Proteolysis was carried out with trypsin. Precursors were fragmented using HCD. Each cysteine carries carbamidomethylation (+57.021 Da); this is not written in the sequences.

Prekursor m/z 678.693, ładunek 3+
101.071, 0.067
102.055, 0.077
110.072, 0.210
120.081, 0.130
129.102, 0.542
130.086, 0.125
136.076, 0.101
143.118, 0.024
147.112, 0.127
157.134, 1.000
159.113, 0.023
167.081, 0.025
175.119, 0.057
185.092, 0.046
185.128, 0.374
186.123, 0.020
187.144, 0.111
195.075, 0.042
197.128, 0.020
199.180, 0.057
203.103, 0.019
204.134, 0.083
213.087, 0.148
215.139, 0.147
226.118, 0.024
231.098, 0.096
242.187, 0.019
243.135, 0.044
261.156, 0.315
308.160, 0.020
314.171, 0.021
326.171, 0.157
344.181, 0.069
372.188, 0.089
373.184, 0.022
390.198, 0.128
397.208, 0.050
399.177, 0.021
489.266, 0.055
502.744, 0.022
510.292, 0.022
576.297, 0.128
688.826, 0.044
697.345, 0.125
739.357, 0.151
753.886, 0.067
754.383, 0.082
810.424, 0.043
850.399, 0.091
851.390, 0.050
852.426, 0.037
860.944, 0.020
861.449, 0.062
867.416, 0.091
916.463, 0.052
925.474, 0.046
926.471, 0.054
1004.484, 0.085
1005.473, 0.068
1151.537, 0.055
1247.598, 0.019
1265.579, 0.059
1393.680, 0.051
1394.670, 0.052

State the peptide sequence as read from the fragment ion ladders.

Precursor: m/z 678.693; charge: 3+; neutral mass: 2033.057 Da.

From the C-terminus, the y series, with water plus one proton (19.018) as its origin:
y1 147.112: +128.094 = K
y2 204.134: +57.022 = G
y3 261.156: +57.022 = G
y4 390.198: +129.042 = E
y5 489.266: +99.068 = V
y6 576.297: +87.031 = S
y7 739.357: +163.060 = Y
y8 867.416: +128.059 = Q
y9 1004.484: +137.068 = H
y10 1151.537: +147.053 = F
y11 1265.579: +114.042 = N
y12 1393.680: +128.101 = K
Step from the last y ion to MH+: 640.38 = an open gap

b ladder (N-terminus first), start = proton (1.007):
b2 185.128: +184.121 = a gap, perhaps A + L/I
b3 314.171: +129.043 = E

Across the two ladders, b 314.171 to the complement of y 1393.680: 327.22 = an open gap

Reading, N- to C-terminus: [184.121 Da]E[327.22 Da]KNFHQYSVEGGK (unresolved stretches are given as masses).

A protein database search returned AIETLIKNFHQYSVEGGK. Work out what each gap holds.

- AI: calculated 184.121, observed 184.121
- TLI: calculated 327.216, observed 327.22
Total: 2033.058 Da calculated, 2033.057 Da from the precursor.

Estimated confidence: almost certain, 99%
Annotation:
m/z 101.07: Imm-Q
m/z 102.06: Imm-E
m/z 110.07: Imm-H
m/z 120.08: Imm-F
m/z 129.10: y1-H2O
m/z 130.09: y1-NH3
m/z 136.08: Imm-Y
m/z 147.11: y1
m/z 157.13: a2
m/z 185.13: b2
m/z 186.12: y2-H2O
m/z 187.14: TL-CO internal
m/z 197.13: TL-H2O internal
m/z 203.10: ET-CO internal
m/z 204.13: y2
m/z 213.09: ET-H2O internal
m/z 215.14: TL internal
m/z 231.10: ET internal
m/z 242.19: IK internal
m/z 243.14: IE internal
m/z 261.16: y3
m/z 314.17: b3
m/z 326.17: IET-H2O internal
m/z 344.18: IET internal
m/z 372.19: y4-H2O
m/z 390.20: y4
m/z 397.21: b4-H2O
m/z 399.18: NFH internal
m/z 489.27: y5
m/z 502.74: y9 2+
m/z 510.29: b5-H2O
m/z 576.30: y6
m/z 688.83: y12-NH3 2+
m/z 697.35: y12 2+
m/z 739.36: y7
m/z 753.89: y13 2+
m/z 754.38: y13 2+ M+1
m/z 810.42: y14 2+
m/z 850.40: y8-NH3
m/z 860.94: y15 2+
m/z 867.42: y8
m/z 916.46: y16-H2O 2+
m/z 925.47: y16 2+
m/z 1004.48: y9
m/z 1151.54: y10
m/z 1265.58: y11
m/z 1393.68: y12